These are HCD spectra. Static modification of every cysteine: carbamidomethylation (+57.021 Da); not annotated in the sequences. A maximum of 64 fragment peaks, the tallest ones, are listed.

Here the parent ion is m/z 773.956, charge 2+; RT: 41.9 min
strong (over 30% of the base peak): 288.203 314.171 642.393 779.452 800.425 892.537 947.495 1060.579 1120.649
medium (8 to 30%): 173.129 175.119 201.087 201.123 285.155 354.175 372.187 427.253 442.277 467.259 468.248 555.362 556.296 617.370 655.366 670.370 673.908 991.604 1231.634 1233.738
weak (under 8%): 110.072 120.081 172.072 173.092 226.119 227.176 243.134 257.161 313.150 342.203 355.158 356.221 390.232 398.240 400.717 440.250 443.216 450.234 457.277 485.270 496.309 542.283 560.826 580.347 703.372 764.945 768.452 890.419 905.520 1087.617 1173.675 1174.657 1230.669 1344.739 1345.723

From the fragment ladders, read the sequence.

The precursor is at m/z 773.956, its charge is 2+, and its neutral mass is 1545.897 Da.

Start at 19.018 (water plus a proton) and follow the y series from the C-terminus:
y1 175.119: +156.101 = R
y? 442.277: +267.158 = an unread stretch
y? 555.362: +113.085 = L/I
y? 642.393: +87.031 = S
y? 779.452: +137.059 = H
y? 892.537: +113.085 = L/I
y? 991.604: +99.067 = V
y? 1120.649: +129.045 = E
y? 1233.738: +113.089 = L/I
Subtract the last y ion from the whole peptide (MH+): 313.17 = an unread stretch

b series, read from the N-terminus, starting from a proton (1.007):
b2 201.087: +200.080 = a gap that may be A + E (this step gives no order)
b3 314.171: +113.084 = L/I
b4 427.253: +113.082 = L/I
b5 556.296: +129.043 = E
b6 655.366: +99.070 = V
b7 768.452: +113.086 = L/I

Sequence with mass gaps: <200.080>LLEVLHSL<267.158>R. Leu and Ile weigh the same, so both are written L.

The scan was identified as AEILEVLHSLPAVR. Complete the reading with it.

AE accounts for the 200.080 gap (calc. 200.080).
PAV accounts for the 267.158 gap (calc. 267.158).
Total: 1545.888 Da calculated, 1545.897 Da from the precursor.

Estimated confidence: 90%
Fragment ions: 175.119: y1 +R, 442.277: y4 +PAV, 555.362: y5 +L, 642.393: y6 +S, 779.452: y7 +H, 390.232: y7^2, 892.537: y8 +L, 991.604: y9 +V, 496.309: y9^2, 1120.649: y10 +E, 560.826: y10^2, 1233.738: y11 +L, 617.370: y11^2, 673.908: y12^2 +I, 201.087: b2 +AE, 314.171: b3 +I, 427.253: b4 +L, 556.296: b5 +E, 655.366: b6 +V, 768.452: b7 +L, 257.161: y2-NH3, 1087.617: b10-H2O, 173.092: a2, 764.945: parent-H2O^2, 173.129: int. SL-CO, 201.123: int. SL, 227.176: int. IL, 243.134: int. EI, 342.203: int. LEV, 356.221: int. EIL, 110.072: imm H